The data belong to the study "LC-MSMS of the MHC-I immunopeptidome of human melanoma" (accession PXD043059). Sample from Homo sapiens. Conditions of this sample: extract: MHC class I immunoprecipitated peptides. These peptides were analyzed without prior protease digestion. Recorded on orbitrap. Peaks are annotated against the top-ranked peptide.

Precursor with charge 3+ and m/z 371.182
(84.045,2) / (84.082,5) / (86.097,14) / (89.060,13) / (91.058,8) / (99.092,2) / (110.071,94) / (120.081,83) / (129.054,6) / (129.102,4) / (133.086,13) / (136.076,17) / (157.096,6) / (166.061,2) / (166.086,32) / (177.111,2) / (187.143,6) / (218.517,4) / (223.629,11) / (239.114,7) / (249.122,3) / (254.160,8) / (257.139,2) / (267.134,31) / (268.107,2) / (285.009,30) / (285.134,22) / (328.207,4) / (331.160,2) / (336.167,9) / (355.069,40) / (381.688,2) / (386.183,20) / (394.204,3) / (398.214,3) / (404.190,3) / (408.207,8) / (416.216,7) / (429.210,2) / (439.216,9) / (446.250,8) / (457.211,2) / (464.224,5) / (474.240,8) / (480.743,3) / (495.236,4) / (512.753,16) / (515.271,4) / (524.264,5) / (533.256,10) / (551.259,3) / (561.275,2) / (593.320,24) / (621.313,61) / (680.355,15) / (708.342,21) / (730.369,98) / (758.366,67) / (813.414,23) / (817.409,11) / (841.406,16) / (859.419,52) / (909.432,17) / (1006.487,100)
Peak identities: immonium H at 110.07 | immonium F at 120.08 | immonium Y at 136.08 | a2+ at 157.10 | y1+ at 166.09 | internal HT at 239.11 | y2-H2O+ at 249.12 | internal PR at 254.16 | internal FH-CO at 257.14 | y2+ at 267.13 | internal FH at 285.13 | y6++ at 386.18 | b4+ at 398.21 | y3+ at 404.19 | y7++ at 464.22 | y8++ at 512.75 | internal RGYF at 524.26 | y4-H2O+ at 533.26 | y4+ at 551.26 | b5+ at 561.28 | internal PRGYF at 621.31 | b6+ at 708.34 | internal PRGYFH at 758.37 | y7-H2O+ at 909.43 | y8-H2O+ at 1006.49
Best match: SPRGYFHTF
Confidence: 99%
Modifications: none; Matched intensity: 57%; Protein match: Actin nucleation-promoting factor WASL (WASL, O00401); Position in protein: 102-110; Protein's organism: Homo sapiens; Order taken from the database: none